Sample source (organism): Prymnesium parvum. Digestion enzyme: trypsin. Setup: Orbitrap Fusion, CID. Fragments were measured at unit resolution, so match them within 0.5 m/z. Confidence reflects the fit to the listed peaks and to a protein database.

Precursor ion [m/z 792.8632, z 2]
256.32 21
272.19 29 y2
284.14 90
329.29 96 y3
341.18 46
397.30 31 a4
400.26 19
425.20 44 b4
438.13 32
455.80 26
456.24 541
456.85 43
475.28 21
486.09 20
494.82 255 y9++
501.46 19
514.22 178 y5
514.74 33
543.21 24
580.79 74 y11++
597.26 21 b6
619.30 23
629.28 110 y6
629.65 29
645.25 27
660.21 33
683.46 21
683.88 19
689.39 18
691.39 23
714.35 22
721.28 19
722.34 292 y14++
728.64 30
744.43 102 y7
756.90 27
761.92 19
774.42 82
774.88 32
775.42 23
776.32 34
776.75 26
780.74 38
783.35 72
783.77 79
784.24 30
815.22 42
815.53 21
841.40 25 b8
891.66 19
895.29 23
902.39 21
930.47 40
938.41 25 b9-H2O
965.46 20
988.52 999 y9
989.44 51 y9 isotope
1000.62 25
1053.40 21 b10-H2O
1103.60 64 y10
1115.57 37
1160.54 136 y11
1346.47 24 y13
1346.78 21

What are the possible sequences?
(+27.99)-LPGEGDPFDDGKGPR - fairly confident